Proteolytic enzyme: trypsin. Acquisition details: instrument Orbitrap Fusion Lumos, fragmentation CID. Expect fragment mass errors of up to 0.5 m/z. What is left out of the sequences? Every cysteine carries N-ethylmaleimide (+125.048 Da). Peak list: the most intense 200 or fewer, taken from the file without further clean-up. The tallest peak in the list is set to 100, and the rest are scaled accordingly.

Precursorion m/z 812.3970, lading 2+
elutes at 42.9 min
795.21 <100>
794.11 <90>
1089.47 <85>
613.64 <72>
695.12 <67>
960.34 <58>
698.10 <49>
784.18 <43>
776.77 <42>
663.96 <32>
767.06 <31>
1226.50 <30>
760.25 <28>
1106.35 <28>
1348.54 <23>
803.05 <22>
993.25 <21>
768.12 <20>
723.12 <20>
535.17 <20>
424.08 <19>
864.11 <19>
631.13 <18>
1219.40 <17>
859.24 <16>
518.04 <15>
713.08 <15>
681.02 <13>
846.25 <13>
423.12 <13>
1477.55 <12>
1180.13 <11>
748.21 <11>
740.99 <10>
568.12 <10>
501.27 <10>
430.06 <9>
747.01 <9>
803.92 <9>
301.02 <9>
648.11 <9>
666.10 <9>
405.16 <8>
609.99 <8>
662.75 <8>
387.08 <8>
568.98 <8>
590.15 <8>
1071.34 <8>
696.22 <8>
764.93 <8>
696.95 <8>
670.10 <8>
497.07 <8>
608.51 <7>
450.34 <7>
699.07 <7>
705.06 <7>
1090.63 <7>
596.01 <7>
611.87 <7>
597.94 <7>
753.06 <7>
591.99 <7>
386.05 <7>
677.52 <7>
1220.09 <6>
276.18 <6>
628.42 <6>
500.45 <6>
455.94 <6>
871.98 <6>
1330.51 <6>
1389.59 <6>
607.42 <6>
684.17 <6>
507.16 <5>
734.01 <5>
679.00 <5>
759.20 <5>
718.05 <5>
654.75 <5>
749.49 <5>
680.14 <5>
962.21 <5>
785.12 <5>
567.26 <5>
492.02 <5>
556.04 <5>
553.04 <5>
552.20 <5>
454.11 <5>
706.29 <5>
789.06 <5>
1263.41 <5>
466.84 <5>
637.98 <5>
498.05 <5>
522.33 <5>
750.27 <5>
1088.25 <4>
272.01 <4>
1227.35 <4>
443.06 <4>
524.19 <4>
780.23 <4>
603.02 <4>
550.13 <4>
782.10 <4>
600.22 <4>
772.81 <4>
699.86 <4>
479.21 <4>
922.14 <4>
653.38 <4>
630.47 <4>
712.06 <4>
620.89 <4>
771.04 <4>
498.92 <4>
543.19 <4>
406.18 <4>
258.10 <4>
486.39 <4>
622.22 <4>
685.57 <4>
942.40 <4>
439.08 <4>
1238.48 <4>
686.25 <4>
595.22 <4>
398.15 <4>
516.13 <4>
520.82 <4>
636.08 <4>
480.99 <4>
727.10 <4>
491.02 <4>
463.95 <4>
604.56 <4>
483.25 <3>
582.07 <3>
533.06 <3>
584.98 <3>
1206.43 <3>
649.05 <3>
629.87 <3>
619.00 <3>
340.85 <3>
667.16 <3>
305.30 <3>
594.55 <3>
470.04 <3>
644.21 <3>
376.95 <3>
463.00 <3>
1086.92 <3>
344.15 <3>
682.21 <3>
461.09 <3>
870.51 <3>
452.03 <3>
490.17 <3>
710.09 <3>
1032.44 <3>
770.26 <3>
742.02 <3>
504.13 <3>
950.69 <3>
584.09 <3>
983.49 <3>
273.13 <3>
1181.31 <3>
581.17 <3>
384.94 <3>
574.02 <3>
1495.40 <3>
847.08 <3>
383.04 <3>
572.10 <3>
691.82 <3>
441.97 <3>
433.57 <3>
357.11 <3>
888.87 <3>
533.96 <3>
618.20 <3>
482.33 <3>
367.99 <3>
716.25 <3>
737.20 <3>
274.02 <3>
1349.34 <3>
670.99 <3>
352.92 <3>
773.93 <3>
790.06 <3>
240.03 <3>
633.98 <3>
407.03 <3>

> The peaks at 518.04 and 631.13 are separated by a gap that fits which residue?
Difference 113.09, in line with leucine or isoleucine (L/I) (residue mass 113.08).

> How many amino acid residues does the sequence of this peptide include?
13 residues in total.

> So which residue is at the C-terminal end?
Lysine (K).

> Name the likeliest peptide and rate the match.
AYYHETVEILEEK (0.99)

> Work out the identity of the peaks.
405.16: y3 +EEK, 518.04: y4 +L, 631.13: y5 +I, 760.25: y6 +E, 859.24: y7 +V, 430.06: y7(2+), 960.34: y8 +T, 1089.47: y9 +E, 1226.50: y10 +H, 613.64: y10(2+), 1389.59: y11 +Y, 695.12: y11(2+), 776.77: y12(2+) +Y, 398.15: b3 +AYY, 535.17: b4 +H, 663.96: b5 +E, 864.11: b7 +TV, 993.25: b8 +E, 1106.35: b9 +I, 1219.40: b10 +L, 1348.54: b11 +E, 1477.55: b12 +E, 387.08: y3-H2O, 747.01: b6-H2O, 846.25: b7-H2O, 1330.51: b11-H2O, 636.08: a5, 803.05: p-H2O(2+), 847.08: b7-H2O iso1, 1090.63: y9 iso1, 1227.35: y10 iso1, 1349.34: b11 iso1

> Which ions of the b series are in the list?
b3, b4, b5, b7, b8, b9, b10, b11 and b12.

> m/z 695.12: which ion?
m/z 695.12 = y11(2+); the last 11 residues (YHETVEILEEK), charge 2+.